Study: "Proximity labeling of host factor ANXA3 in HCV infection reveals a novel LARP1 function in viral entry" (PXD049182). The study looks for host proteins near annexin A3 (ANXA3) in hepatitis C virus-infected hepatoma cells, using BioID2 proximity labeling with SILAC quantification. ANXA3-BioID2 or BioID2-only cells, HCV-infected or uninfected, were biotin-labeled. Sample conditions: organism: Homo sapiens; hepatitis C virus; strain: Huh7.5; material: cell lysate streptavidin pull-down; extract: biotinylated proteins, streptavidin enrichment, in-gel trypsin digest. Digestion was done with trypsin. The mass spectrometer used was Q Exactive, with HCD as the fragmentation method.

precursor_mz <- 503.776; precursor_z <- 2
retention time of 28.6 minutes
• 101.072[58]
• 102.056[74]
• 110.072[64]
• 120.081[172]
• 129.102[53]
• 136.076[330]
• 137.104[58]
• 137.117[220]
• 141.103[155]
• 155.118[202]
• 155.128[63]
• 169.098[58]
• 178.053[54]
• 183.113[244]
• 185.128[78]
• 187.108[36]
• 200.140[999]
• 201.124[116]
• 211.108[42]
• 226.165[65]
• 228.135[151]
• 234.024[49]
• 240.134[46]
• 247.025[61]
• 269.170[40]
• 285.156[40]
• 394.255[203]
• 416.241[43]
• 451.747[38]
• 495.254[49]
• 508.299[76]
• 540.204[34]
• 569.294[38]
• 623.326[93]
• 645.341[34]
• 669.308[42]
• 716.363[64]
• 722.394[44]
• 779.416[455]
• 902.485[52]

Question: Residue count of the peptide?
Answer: 10 residues in total.

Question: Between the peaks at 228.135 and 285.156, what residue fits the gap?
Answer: Observed difference: 57.021. Matching residue: glycine (G). Residue mass: 57.021.

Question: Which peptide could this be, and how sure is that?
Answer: NIGVDNPAAK[+8.0142]
P(correct): 0.99

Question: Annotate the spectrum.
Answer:
137.12  y1-H2O+
141.10  int PA-CO
155.13  y1+
169.10  int PA
200.14  a2+
211.11  b2-NH3+
226.17  y2+
228.14  b2+
240.13  int PAA
285.16  b3+
394.26  y4+
508.30  y5+
623.33  y6+
722.39  y7+
779.42  y8+